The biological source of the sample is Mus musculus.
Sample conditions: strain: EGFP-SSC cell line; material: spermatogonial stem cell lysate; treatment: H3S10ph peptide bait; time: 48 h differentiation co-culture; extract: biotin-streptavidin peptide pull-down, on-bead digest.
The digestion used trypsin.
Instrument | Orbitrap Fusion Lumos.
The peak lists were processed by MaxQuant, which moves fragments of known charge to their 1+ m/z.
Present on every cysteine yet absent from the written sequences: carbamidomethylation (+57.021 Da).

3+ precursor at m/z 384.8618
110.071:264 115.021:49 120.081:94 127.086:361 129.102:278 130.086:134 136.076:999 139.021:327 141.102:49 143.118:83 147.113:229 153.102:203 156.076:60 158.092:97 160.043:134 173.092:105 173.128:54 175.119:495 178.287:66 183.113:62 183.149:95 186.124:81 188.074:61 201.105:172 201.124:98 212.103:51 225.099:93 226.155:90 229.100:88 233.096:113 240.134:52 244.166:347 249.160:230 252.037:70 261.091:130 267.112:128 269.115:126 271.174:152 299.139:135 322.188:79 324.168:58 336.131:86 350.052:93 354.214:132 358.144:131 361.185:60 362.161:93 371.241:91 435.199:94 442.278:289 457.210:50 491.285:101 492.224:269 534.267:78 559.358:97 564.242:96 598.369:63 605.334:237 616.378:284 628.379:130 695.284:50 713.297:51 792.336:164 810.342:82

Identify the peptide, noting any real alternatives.
PMEVEHSVPK
How sure: very high
Could also be: none in contention

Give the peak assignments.
* 110.071 = imm. H
* 129.102 = y(1)-H2O+
* 130.086 = y(1)-NH3+
* 147.113 = y(1)+
* 201.105 = a(2)+
* 226.155 = y(2)-H2O+
* 229.100 = b(2)+
* 244.166 = y(2)+
* 358.144 = b(3)+
* 362.161 = b(6)++
* 457.210 = b(4)+
* 792.336 = b(7)-H2O+
* 810.342 = b(7)+

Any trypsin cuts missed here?
No, none.

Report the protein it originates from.
Insulin-like growth factor 2 mRNA-binding protein 3 (Igf2bp3, Q9CPN8), residues 67 to 76.